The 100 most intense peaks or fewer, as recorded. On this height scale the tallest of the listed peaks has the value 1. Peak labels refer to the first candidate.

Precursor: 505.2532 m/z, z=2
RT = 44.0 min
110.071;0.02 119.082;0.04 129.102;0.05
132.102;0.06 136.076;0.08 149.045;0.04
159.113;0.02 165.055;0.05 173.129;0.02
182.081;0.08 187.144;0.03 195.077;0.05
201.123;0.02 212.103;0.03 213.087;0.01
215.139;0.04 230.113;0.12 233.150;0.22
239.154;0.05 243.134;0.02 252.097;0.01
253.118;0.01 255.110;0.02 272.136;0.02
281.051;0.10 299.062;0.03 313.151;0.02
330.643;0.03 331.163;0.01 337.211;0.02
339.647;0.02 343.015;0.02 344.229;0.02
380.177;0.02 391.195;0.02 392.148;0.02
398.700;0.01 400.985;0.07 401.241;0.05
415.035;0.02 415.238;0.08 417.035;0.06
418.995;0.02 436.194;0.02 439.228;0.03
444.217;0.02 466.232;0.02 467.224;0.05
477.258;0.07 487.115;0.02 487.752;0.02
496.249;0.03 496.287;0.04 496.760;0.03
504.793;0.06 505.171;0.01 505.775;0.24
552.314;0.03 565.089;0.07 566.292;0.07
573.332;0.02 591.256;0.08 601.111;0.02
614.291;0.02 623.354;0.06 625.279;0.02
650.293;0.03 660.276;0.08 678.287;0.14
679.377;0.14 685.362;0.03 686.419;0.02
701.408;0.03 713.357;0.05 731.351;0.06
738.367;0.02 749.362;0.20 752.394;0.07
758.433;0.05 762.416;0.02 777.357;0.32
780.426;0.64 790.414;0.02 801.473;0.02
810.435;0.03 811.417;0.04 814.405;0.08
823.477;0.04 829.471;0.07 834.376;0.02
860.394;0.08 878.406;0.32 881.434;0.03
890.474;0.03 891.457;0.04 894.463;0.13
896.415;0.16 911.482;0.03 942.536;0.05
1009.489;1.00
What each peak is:
878.406 b8
777.357 b7
233.150 y2
749.362 a7
678.287 b6
894.463 y8
591.256 b5
814.405 b8-CH4SO
660.276 b6-H2O
860.394 b8-H2O
132.102 y1
713.357 b7-CH4SO
401.241 y4-H2O
215.139 y2-H2O
330.643 b6-H2O 2+
439.228 y8-NH3 2+
496.249 p-H2O 2+
650.293 a6
614.291 b6-CH4SO
380.177 b7-H2O 2+
339.647 b6 2+
738.367 y7
444.217 b4
255.110 b2-NH3
272.136 b2
Candidate: DRTAM(ox)SVTL
P(correct): 95%
Elemental formula: C40H72N12O16S; Calculated monoisotopic mass: 1008.4910 Da; Precursor error: +0.8 ppm; Matched intensity: 31%; Cleavages seen: 7 of 8; Precursor neutral mass: 1008.492 Da

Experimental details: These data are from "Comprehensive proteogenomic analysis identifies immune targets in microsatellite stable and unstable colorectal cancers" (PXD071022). Source organism: Homo sapiens. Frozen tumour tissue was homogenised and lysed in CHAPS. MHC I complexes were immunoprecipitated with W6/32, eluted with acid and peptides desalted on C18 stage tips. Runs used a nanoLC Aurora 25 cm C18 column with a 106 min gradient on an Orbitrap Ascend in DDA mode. Prep note: protease digestion skipped. The measurements were made on Orbitrap Ascend.